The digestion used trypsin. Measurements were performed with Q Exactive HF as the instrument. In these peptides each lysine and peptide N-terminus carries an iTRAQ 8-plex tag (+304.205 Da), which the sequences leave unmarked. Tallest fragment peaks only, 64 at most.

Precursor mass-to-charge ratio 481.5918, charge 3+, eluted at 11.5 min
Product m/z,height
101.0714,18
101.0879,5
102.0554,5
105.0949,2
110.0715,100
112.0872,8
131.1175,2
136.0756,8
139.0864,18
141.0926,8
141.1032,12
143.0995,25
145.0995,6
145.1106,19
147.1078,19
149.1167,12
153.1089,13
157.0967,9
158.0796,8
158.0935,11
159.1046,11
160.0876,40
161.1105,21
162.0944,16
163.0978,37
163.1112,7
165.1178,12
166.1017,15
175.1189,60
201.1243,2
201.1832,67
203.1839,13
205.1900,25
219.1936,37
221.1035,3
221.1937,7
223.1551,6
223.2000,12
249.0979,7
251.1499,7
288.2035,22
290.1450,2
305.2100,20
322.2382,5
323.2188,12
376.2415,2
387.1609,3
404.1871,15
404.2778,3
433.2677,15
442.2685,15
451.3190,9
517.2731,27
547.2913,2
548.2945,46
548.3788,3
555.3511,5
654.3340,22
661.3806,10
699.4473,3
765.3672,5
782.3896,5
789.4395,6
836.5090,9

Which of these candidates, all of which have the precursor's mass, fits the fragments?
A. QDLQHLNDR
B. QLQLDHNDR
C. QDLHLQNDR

Option A: QDLQHLNDR. Matched b and y ions by option: 10 for A, 4 for B and 7 for C.

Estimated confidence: 99%
Peak assignments: 101.0714 -> Q immonium, 110.0715 -> H immonium, 112.0872 -> R-17 immonium, 158.0935 -> y1-17, 175.1189 -> y1, 290.1450 -> y2, 305.2100 -> tag ion, 387.1609 -> y3-17, 404.1871 -> y3, 433.2677 -> b1, 517.2731 -> y4, 548.2945 -> b2, 654.3340 -> y5, 661.3806 -> b3, 765.3672 -> y6-17, 782.3896 -> y6, 789.4395 -> b4